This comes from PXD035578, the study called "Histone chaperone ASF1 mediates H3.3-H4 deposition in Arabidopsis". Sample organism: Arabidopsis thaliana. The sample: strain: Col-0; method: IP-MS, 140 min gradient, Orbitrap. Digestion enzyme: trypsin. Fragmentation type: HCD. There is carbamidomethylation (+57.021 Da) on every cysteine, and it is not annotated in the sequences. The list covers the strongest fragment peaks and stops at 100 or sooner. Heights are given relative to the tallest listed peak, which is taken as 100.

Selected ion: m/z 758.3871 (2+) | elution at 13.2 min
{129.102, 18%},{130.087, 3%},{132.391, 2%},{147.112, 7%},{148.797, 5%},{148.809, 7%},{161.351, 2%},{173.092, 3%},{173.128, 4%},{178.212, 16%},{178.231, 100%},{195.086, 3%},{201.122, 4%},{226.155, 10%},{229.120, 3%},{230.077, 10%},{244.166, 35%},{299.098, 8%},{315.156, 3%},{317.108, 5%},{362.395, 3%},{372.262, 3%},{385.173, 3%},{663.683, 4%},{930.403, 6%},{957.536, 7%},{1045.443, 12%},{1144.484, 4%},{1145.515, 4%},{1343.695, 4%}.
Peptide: DNSLENKEDVKPK (0.99)
Molecular formula: C63H106N18O25
Calculated mass: 1514.7577 Da
Precursor error: +1.3 ppm
Explained intensity: 41%
Cleavages seen: 8 of 12
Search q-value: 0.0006
Measured neutral mass: 1514.760 Da
Residues the ladder does not order: D1-N2, L4-E5, N6-E8
Fragment ions: y2 = 244.166, y1-H2O = 129.102, b9 = 1045.443, b2 = 230.077, y2-H2O = 226.155, b3-H2O = 299.098, y1 = 147.112, y8 = 957.536, b8 = 930.403, b3 = 317.108, y3 = 372.262, y1-NH3 = 130.087